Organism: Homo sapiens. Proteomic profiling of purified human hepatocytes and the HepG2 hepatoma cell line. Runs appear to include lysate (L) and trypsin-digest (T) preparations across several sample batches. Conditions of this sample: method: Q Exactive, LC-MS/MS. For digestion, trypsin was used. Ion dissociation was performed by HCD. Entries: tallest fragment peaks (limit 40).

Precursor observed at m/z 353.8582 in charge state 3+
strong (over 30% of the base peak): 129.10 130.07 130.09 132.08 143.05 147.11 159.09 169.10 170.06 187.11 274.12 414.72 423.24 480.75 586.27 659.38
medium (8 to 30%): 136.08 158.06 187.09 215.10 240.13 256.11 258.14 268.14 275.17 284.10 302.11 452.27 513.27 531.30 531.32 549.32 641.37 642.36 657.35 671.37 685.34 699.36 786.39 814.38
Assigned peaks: 147.11 [y1+]; 659.38 [y5+]; 423.24 [y6++]; 480.75 [y7++]; 215.10 [b2+]; 685.34 [b5+]; 129.10 [y1-H2O+]; 130.09 [y1-NH3+]; 258.14 [y2-H2O+]; 641.37 [y5-H2O+]; 642.36 [y5-NH3+]; 414.72 [y6-NH3++]; 187.11 [a2+]; 657.35 [a5+]; 274.12 [internal DW-CO]; 302.11 [internal DW]; 586.27 [internal DWQR]; 159.09 [immonium W]
Shortlist:
  VDWQRVEK | very strong
Formula: C47H74N14O14
Calculated mass: 1058.5509 Da
Precursor error: +1.8 ppm
Bond coverage: 5 of 7
Protein match: FUN14 domain-containing protein 2 (FUNDC2, Q9BWH2)
Protein positions: 130-137
Organism: Homo sapiens
Measured neutral mass: 1058.553 Da
Residues the ladder does not order: Q4-R5, V6-E7